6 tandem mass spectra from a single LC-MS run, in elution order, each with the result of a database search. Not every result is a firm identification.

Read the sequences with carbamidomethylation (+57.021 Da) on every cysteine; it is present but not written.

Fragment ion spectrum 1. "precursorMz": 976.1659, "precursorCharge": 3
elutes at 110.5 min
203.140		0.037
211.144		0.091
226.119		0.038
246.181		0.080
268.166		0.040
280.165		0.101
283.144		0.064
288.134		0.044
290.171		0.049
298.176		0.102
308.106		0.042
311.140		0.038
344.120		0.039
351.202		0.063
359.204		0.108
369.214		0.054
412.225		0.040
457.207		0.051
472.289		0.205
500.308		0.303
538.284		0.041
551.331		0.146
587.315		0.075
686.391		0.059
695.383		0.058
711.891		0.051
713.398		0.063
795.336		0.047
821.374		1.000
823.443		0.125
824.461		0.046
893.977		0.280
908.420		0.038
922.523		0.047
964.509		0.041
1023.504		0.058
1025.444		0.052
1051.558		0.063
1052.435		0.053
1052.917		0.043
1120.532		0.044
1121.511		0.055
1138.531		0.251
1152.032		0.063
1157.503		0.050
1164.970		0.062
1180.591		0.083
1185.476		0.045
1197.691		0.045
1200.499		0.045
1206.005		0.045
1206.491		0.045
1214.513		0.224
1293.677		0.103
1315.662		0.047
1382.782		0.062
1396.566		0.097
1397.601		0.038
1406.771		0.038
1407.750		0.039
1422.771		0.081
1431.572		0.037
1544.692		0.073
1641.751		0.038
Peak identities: y3 +PSR 359.204; y4 +I 472.289; y5 +D 587.315; y6 +V 686.391; y7 +H 823.443; y7++ 412.225; y8 +V 922.523; y9 +E 1051.558; y10 +E 1180.591; y11 +L 1293.677; y12 +L 1406.771; y15++ +PPW 893.977; b5 538.284; b10 1023.504; b11 +D 1138.531; y12-NH3++ 695.383; b11-H2O 1120.532; b11-NH3 1121.511; int. IPS-H2O 280.165; int. IPS 298.176
Proposed peptides:
* MVIGHNNTGVDPPWLLEEVHVDIPSR isolated at M+2	99%
Intensity explained: 34%

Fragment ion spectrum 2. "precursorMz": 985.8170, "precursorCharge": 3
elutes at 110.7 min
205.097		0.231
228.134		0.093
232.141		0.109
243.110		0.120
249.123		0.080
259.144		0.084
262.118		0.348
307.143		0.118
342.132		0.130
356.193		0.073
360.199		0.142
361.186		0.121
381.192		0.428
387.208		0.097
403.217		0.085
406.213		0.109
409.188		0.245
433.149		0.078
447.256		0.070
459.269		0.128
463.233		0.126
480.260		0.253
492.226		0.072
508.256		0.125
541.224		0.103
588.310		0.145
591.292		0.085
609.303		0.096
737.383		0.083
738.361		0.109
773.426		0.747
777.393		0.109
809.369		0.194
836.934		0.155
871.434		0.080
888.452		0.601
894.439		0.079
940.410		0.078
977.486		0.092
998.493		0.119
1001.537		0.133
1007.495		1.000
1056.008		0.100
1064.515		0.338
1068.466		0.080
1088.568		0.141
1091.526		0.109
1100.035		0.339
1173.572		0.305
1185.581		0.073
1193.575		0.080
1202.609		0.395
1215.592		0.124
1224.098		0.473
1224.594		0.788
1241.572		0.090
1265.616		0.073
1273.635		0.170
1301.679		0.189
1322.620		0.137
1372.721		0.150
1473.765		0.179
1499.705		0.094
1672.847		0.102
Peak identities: y2 +GR 232.141; y3 +Q 360.199; y4 +V 459.269; y5 +E 588.310; y7 +GK 773.426; y8 +N[Deamidated] 888.452; y9 +L 1001.537; y10 +S 1088.568; y11 +N 1202.609; y12 +V 1301.679; y13 +A 1372.721; y14 +T 1473.765; y14++ 737.383; y16 +AQ 1672.847; y16++ 836.934; y19++ +PED 1007.495; y20++ +N 1064.515; y21++ +A 1100.035; y22++ +F 1173.572; y23++ +T 1224.098; y24++ +V 1273.635; b2 +GF 205.097; b3 +G 262.118; b4 +F 409.188; b5 +V 508.256; b6 +T 609.303; y8-NH3 871.434; y11-NH3 1185.581; y19-H2O++ 998.493; y20-NH3++ 1056.008; y21-NH3++ 1091.526; b6-H2O 591.292; b7-H2O 738.361; a4 381.192; a5 480.260; int. VQ 228.134; int. TF 249.123; int. PED 342.132; int. PEDAQ 541.224; y23++ isotope 1224.594
Proposed peptides:
* GFGFVTFANPEDAQTAVNSLN[Deamidated]GKEVQGR isolated at M+1	90%
Intensity explained: 80%

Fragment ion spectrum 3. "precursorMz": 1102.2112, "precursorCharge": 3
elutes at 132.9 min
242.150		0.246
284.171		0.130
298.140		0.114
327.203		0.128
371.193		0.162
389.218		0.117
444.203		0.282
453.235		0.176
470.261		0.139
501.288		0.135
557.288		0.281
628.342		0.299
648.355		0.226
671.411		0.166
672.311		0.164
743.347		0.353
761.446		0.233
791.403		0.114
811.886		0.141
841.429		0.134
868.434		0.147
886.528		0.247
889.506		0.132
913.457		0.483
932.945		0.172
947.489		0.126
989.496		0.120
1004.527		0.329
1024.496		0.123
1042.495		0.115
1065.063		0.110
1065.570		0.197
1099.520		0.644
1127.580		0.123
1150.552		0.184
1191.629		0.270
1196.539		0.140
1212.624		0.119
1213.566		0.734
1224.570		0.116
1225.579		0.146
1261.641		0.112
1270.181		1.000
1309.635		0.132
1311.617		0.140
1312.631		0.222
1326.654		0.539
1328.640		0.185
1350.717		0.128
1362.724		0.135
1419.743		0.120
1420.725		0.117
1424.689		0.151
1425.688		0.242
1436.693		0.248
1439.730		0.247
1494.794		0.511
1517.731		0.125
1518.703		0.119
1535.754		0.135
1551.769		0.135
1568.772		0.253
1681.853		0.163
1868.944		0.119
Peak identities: y2 +HK 284.171; y3 +C 444.203; y4 +I 557.288; y5 +D 672.311; y6 +A 743.347; y8 +GI 913.457; y9 +E 1042.495; y10 +G 1099.520; y11 +N 1213.566; y12 +L 1326.654; y13 +I 1439.730; y14 +E 1568.772; y15 +I 1681.853; y15++ 841.429; y20++ 1150.552; y23++ +IQD 1328.640; b5 501.288; b6 +F 648.355; b7 +I 761.446; b8 +Q 889.506; b9 +D 1004.527; b13 1436.693; b14++ +W 811.886; b15++ +I 868.434; b16++ +E 932.945; b17++ +I 989.496; y9-H2O 1024.496; y11-NH3 1196.539; y12-NH3 1309.635; y14-NH3 1551.769; int. IQ 242.150; int. EGIA 371.193; int. FIQ 389.218; int. EILN 470.261
Proposed peptides:
* MKGIAFIQDPDGYWIEILNGEGIADICHK isolated at M+1	99%
Intensity explained: 58%

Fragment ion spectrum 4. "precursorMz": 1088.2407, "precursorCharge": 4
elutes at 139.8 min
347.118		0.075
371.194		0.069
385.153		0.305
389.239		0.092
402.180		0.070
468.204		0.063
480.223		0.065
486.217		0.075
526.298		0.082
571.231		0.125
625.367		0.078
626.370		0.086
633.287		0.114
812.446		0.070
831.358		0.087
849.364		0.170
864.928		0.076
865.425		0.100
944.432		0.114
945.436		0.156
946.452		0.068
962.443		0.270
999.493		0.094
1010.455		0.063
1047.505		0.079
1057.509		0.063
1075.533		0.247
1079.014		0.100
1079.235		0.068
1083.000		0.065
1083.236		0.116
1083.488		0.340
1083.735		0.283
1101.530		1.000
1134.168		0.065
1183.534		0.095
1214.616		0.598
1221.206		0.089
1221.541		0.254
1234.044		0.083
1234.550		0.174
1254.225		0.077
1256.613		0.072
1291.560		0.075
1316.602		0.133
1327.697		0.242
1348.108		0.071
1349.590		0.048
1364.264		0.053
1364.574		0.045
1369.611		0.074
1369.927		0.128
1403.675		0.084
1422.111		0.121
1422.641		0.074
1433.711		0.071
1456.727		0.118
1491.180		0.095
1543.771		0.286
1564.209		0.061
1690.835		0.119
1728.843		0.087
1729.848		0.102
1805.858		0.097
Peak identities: y3 +LEK 389.239; y4 +H 526.298; y10 1256.613; y11 +F 1403.675; y14 +PEV 1728.843; y14++ 864.928; y17++ +FEC 1083.000; y20++ +GNM 1234.044; y21++ +D 1291.560; y22++ +I 1348.108; y29+++ 1221.206; y30+++ +V 1254.225; b3 +QIC 402.180; b10 1369.611; b3-NH3 385.153; b4-NH3 571.231; b19-H2O++ 1221.541; precursor-H2O++++ 1083.236; precursor-NH3++++ 1083.488; y14++ isotope 865.425; precursor-NH3++++ isotope 1083.735; y20++ isotope 1234.550; y14 isotope 1729.848
Proposed peptides:
* QICWVDFCIFHFIDGNMFECPEVFEKENTEHLEK isolated at M+2	90%
Intensity explained: 34%

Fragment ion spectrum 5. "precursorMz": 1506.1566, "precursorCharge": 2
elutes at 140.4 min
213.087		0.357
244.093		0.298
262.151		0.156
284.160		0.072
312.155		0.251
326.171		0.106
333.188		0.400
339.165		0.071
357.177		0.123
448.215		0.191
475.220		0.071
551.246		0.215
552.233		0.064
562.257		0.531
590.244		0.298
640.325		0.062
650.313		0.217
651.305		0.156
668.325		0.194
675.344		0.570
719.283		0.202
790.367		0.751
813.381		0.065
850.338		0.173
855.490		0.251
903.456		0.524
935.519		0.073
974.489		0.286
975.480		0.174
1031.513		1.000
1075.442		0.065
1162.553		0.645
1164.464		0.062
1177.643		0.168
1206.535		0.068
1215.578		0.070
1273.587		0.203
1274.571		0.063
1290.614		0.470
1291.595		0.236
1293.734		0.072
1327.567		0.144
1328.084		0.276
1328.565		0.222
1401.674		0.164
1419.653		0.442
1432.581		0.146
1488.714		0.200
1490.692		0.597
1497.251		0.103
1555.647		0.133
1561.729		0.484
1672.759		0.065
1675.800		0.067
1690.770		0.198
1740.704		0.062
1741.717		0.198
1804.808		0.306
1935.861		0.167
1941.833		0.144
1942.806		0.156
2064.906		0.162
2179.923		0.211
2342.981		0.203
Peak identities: y2 +SR 262.151; y3 +A 333.188; y4 +D 448.215; y5 +N 562.257; y6 +I 675.344; y7 +D 790.367; y8 +L 903.456; y9 +A 974.489; y10 +G 1031.513; y11 +M 1162.553; y12 +Q 1290.614; y13 +E 1419.653; y14 +A 1490.692; y15 +A 1561.729; y16 +E 1690.770; y17 +N 1804.808; y18 +M 1935.861; y19 +E 2064.906; y20 +D 2179.923; y21 +Y 2342.981; y24++ +PDV 1327.567; b2 +EN 244.093; b3 +L 357.177; b6 +PDV 668.325; y12-NH3 1273.587; y16-H2O 1672.759; b3-H2O 339.165; b5-H2O 551.246; b5-NH3 552.233; b6-H2O 650.313; b6-NH3 651.305; b7-H2O 813.381; int. PD 213.087; int. PDV 312.155; int. LPD 326.171; int. PDVY 475.220; int. PDVYD 590.244
Proposed peptides:
* ENLPDVYDEMNEAAEQMGALDINDASR isolated at M+1	99%
Intensity explained: 75%

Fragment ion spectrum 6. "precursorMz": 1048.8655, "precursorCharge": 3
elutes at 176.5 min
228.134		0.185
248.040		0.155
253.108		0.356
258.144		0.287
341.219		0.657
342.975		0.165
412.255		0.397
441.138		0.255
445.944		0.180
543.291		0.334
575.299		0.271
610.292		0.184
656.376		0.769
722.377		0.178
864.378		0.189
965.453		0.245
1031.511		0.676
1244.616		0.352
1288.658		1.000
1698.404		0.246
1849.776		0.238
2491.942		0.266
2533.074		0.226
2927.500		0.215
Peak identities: y5 575.299; y9 1031.511; y12 +GSI 1288.658; b2 +NL 228.134; b3 +L 341.219; b4 +A 412.255; b5 +M 543.291; b6 +L 656.376; y2-H2O 258.144
Proposed peptides:
* NLLAMLPEGPEVLQDAYGSIEDIVEAVEK isolated at M+2	45%
* NLLAMLPEGPEVLQ[Deamidated]DAYGSIEDIVEAVEK isolated at M+1	45%
The 1 Da shift has two readings: isotope or deamidation.

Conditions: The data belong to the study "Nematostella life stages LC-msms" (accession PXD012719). Sample: Nematostella vectensis. Digestion: trypsin. MS/MS on Q Exactive, fragmentation by HCD.